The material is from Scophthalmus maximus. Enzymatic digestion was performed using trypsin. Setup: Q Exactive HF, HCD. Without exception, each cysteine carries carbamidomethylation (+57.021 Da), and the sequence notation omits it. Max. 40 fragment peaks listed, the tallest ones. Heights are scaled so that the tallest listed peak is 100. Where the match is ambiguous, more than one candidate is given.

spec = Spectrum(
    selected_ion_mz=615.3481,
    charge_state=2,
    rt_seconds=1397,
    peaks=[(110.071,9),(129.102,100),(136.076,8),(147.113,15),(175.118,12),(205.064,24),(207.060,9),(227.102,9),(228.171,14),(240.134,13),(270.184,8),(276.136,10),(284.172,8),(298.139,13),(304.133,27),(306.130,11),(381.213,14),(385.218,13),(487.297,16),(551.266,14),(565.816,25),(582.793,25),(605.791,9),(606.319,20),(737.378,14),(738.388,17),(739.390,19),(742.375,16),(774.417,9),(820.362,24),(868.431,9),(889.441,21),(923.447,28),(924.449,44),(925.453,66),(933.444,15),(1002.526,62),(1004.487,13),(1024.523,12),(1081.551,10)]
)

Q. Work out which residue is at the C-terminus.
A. K, lysine.

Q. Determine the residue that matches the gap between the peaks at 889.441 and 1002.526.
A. A gap of 113.085 fits leucine or isoleucine (L/I), residue mass 113.084.

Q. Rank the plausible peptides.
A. VKLDEFITHK
P(correct): 0.99

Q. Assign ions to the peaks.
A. {"110.071": "Imm-H", "129.102": "y(1)-H2O", "147.113": "y(1)", "228.171": "b(2)", "284.172": "y(2)", "385.218": "y(3)", "565.816": "y(9)²⁺", "774.417": "y(6)", "889.441": "y(7)", "1002.526": "y(8)"}
Further peaks fit a co-eluting peptide: M(ox)GVGEGEGISFK [z=2] - b(2) 205.064, b(3) 304.133, y(3) 381.213, y(7) 737.378, y(9) 923.447